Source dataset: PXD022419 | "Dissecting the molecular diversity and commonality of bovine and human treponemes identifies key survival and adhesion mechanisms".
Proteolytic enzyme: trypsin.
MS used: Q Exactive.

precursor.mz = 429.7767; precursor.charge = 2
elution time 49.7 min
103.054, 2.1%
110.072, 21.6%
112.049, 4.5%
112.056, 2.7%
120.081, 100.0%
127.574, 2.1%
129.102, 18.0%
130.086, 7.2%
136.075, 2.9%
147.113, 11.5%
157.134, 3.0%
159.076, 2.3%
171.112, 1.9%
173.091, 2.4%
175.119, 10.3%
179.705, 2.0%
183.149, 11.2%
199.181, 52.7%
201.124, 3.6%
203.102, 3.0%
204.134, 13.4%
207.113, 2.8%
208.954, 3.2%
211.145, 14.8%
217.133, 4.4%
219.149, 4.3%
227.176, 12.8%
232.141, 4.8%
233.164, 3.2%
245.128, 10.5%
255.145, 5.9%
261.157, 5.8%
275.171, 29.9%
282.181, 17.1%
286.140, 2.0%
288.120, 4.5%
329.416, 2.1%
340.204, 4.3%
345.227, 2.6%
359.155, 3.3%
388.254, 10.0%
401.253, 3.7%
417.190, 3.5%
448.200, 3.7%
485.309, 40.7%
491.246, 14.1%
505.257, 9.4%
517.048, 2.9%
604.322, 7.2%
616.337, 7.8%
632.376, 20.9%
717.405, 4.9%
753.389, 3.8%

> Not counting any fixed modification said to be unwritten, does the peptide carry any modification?
No.

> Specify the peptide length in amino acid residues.
Its length is 8 residues.

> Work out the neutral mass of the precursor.
Taking the proton mass 1.00728 off the m/z and then multiplying by 2 gives 857.539 Da.

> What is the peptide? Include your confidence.
  ILFPLAGK	near certain, 99%

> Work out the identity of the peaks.
m/z 120.081: Imm-F
m/z 199.181: a2
m/z 485.309: y5
m/z 275.171: y3
m/z 632.376: y6
m/z 129.102: y1-18
m/z 282.181: internal-PLA
m/z 211.145: internal-PL
m/z 204.134: y2
m/z 227.176: b2
m/z 147.113: y1
m/z 183.149: internal-PL-28
m/z 245.128: internal-FP
m/z 388.254: y4
m/z 130.086: y1-17
m/z 217.133: internal-FP-28
Likely co-fragmented peptide: ITADAVIVC(+57.02)IGR [z=3] - y1 175.119, y2 232.141, y3 345.227, y4 505.257, y5 604.322, y6 717.405